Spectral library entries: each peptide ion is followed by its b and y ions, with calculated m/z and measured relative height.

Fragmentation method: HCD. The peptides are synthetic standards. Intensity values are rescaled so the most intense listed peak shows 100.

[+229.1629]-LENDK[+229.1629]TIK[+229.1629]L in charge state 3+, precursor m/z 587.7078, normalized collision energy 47
343.254 83 "b1"
472.297 59 "b2"
489.360 86 "y2"
529.816 13 "b5 2+"
530.878 37 "y5 2+"
580.340 25 "b6 2+"
586.340 30 "b3"
602.444 34 "y3"
636.882 10 "b7 2+"
701.367 100 "b4"
703.492 28 "y4"
709.935 13 "y8 2+"

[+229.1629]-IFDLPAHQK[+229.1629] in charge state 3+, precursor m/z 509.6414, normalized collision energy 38
321.200 48 "y3 2+"
343.254 14 "b1"
356.719 4 "y4 2+"
376.276 61 "y1"
405.245 17 "y5 2+"
461.787 15 "y6 2+"
490.323 7 "b2"
504.334 73 "y2"
512.295 2 "b7 2+"
592.835 2 "y8 2+"
605.350 100 "b3"
641.393 23 "y3"
712.430 14 "y4"
718.434 47 "b4"
809.483 8 "y5"
815.486 11 "b5"
886.524 24 "b6"

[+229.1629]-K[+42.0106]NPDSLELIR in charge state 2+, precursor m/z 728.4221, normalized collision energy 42
175.119 100 "y1"
288.203 10 "y2"
400.276 54 "b1"
401.287 56 "y3"
407.219 4 "b5 2+"
514.319 44 "b2"
530.330 5 "y4"
611.371 1 "b3"
643.414 3 "y5"
726.398 12 "b4"
730.446 29 "y6"
813.430 11 "b5"
845.473 2 "y7"
926.514 6 "b6"
942.525 3 "y8"
1055.557 4 "b7"
1056.568 13 "y9"

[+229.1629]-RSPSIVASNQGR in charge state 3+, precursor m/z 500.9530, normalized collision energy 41
175.119 74 "y1"
193.639 28 "b1 2+"
232.140 7 "y2"
329.198 51 "b4 2+"
360.199 5 "y3"
385.740 26 "b5 2+"
386.271 7 "b1"
435.274 33 "b6 2+"
470.793 31 "b7 2+"
474.242 16 "y4"
514.309 8 "b8 2+"
561.274 55 "y5"
571.330 18 "b9 2+"
632.311 100 "y6"
657.388 15 "b4"
731.379 51 "y7"
770.472 19 "b5"
844.464 6 "y8"
1028.548 9 "y10"
1115.580 6 "y11"

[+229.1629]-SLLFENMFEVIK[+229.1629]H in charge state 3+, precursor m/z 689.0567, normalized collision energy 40
156.077 50 "y1"
257.171 10 "y2 2+"
313.713 8 "y3 2+"
317.202 17 "b1"
363.247 6 "y4 2+"
427.768 3 "y5 2+"
430.286 44 "b2"
501.303 3 "y6 2+"
513.335 72 "y2"
543.370 100 "b3"
626.419 36 "y3"
690.439 59 "b4"
725.487 21 "y4"
819.481 64 "b5"
854.530 17 "y5"
933.524 79 "b6"
1001.598 9 "y6"
1064.565 20 "b7"
1132.639 1 "y7"
1211.633 4 "b8"
1340.676 5 "b9"
1439.744 1 "b10"

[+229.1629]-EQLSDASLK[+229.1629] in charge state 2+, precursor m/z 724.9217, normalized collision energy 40
359.213 82 "b1"
376.276 64 "y1"
487.271 90 "b2"
489.360 25 "y2"
576.392 29 "y3"
600.355 34 "b3"
647.429 62 "y4"
687.387 17 "b4"
762.456 16 "y5"
802.414 100 "b5"
849.488 32 "y6"
873.452 29 "b6"
960.484 31 "b7"
962.572 14 "y7"
1073.568 14 "b8"
1090.631 12 "y8"

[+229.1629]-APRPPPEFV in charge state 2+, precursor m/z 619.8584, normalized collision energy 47
118.086 6 "y1"
265.155 18 "y2"
301.207 100 "b1"
326.211 6 "b4 2+"
374.737 6 "b5 2+"
423.263 5 "b6 2+"
487.785 10 "b7 2+"
491.250 19 "y4"
554.361 10 "b3"
588.303 76 "y5"
685.356 34 "y6"
938.509 10 "y8"
974.562 2 "b7"

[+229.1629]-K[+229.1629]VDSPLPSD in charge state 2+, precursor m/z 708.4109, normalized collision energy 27
221.077 4 "y2"
318.130 73 "y3"
431.214 2 "y4"
444.781 8 "b4 2+"
493.308 6 "b5 2+"
528.266 3 "y5"
549.850 100 "b6 2+"
587.428 3 "b1"
598.376 7 "b7 2+"
615.298 9 "y6"
641.892 16 "b8 2+"
686.497 2 "b2"
801.523 13 "b3"
888.555 5 "b4"
1098.692 25 "b6"

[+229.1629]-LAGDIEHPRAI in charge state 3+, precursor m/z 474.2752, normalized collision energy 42
132.102 1 "y1"
343.254 16 "b1"
359.240 6 "y3"
414.291 11 "b2"
456.293 61 "y4"
471.313 13 "b3"
483.266 1 "b7 2+"
586.340 100 "b4"
593.352 17 "y5"
699.424 10 "b5"
722.394 8 "y6"
828.466 8 "b6"
835.478 1 "y7"
1078.564 1 "y10"

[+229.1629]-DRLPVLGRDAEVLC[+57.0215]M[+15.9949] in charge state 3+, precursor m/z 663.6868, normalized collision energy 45
166.053 79 "y1"
251.153 75 "b2 2+"
307.695 5 "b3 2+"
326.084 48 "y2"
345.197 72 "b1"
356.221 8 "b4 2+"
405.755 16 "b5 2+"
462.297 13 "b6 2+"
490.808 8 "b7 2+"
501.298 26 "b2"
568.859 21 "b8 2+"
626.372 43 "b9 2+"
661.891 20 "b10 2+"
726.412 100 "b11 2+"
775.946 20 "b12 2+"
832.488 5 "b13 2+"
980.609 5 "b7"

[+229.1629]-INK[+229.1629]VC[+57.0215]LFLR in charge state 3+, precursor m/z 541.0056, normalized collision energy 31
175.119 62 "y1"
288.203 3 "y2"
343.254 12 "b1"
407.781 13 "b3 2+"
435.271 1 "y3"
457.315 22 "b4 2+"
537.331 33 "b5 2+"
548.355 4 "y4"
593.873 55 "b6 2+"
639.881 37 "y8 2+"
667.407 100 "b7 2+"
708.386 9 "y5"
723.949 62 "b8 2+"
807.455 5 "y6"

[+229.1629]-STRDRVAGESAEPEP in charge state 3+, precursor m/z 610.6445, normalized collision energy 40
116.071 100 "y1"
245.113 3 "y2"
342.166 8 "y3"
345.193 7 "b4 2+"
423.243 4 "b5 2+"
472.777 1 "b6 2+"
508.296 1 "b7 2+"
536.807 3 "b8 2+"
574.351 4 "b3"
601.328 18 "b9 2+"
644.844 21 "b10 2+"
680.363 26 "b11 2+"
689.378 10 "b4"
744.884 81 "b12 2+"
793.410 9 "b13 2+"
857.932 19 "b14 2+"

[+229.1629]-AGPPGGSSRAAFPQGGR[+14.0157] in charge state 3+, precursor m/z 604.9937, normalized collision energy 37
120.081 29 "imm. F"
189.135 40 "y1"
246.156 4 "y2"
264.648 15 "y5 2+"
301.207 71 "b1"
303.178 8 "y3"
338.182 3 "y6 2+"
358.229 100 "b2"
431.236 6 "y4"
455.282 15 "b3"
487.270 5 "y9 2+"
498.775 18 "b9 2+"
528.289 74 "y5"
530.786 10 "y10 2+"
534.293 10 "b10 2+"
569.812 37 "b11 2+"
574.302 4 "y11 2+"
609.356 21 "b5"
631.323 6 "y13 2+"
643.346 100 "b12 2+"
666.377 33 "b6"
675.357 28 "y6"
679.850 21 "y14 2+"
691.873 7 "b13 2+"
728.376 51 "y15 2+"
746.394 40 "y7"
753.409 23 "b7"
755.902 29 "b14 2+"
756.887 89 "y16 2+"
784.413 14 "b15 2+"
812.923 45 "b16 2+"
817.432 51 "y8"
840.441 19 "b8"

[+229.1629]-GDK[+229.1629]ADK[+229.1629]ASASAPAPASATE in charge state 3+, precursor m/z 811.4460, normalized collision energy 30
148.060 6 "y1"
249.108 29 "y2"
320.145 3 "y3"
402.219 3 "b2"
407.177 2 "y4"
473.274 7 "b5 2+"
575.267 32 "y6"
646.304 1 "y7"
743.357 8 "y8"
766.456 6 "b9 2+"
809.972 12 "b10 2+"
845.491 45 "b11 2+"
894.017 8 "b12 2+"
929.536 100 "b13 2+"
945.541 3 "b5"
1013.580 19 "b15 2+"
1057.096 11 "b16 2+"
1092.615 16 "b17 2+"
1143.139 2 "b18 2+"